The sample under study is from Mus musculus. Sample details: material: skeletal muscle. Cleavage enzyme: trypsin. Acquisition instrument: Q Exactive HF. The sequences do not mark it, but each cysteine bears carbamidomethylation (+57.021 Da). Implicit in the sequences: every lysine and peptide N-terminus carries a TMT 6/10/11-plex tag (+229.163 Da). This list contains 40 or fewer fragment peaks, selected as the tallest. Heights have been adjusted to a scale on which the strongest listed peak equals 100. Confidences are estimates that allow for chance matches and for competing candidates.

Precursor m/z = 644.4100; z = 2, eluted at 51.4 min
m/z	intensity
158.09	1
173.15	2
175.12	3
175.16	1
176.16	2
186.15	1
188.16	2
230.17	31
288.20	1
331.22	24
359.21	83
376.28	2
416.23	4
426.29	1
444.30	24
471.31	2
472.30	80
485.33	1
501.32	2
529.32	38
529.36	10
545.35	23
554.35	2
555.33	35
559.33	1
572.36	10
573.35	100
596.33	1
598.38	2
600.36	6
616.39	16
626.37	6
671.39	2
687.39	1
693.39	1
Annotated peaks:
376.28: y1
416.23: b2
529.32: b3
600.36: b4
671.39: b5
501.32: a3
572.36: a4
230.17: tag ion
Peptide: ADLAALQK
ID confidence: 0.90
PTMs: only the fixed ones
Monoisotopic mass: 1286.7964 Da
Precursor error: +7.0 ppm
Intensity explained: 18%
Backbone bonds with an ion: 5 of 7
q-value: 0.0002
Protein's organism: Mus musculus
Residues whose order the peaks leave open: A1-D2, L6-Q7